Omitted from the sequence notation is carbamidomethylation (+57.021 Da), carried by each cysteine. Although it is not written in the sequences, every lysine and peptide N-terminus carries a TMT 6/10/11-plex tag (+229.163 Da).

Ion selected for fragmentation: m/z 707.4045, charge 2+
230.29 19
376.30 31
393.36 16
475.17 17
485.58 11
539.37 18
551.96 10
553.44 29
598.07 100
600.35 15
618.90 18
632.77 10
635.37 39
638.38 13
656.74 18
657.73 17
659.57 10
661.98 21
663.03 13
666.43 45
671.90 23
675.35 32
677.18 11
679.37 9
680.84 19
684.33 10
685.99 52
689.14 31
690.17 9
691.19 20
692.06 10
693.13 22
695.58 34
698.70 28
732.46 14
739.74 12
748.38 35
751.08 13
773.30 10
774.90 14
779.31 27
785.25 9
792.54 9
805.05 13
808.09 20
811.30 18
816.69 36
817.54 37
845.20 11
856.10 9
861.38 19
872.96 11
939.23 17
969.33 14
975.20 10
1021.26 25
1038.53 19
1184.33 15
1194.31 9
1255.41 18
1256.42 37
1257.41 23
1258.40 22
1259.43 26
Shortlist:
1. YCLICVK (secure, 99%)
PTMs: only the fixed ones
Precursor mass error: +1.3 ppm
Intensity explained: 24%
Backbone bonds with an ion: 6 of 6
Observed mass: 1412.794 Da
Order taken from the database: none
Peak assignments:
376.30  y1
393.36  b1
475.17  y2
553.44  b2
635.37  y3
638.38  a3
666.43  b3
698.70  parent-H2O(2+)
748.38  y4
779.31  b4
861.38  y5
1038.53  b6

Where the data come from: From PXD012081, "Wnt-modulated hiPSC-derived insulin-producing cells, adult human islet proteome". Origin (species): Homo sapiens. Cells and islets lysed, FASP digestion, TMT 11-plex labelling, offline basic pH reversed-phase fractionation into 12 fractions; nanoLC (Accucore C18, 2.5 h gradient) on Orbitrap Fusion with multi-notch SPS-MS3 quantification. The peptides result from digestion with trypsin. Fragmentation: CID; instrument: Orbitrap Fusion. Expect fragment mass errors of up to 0.5 m/z.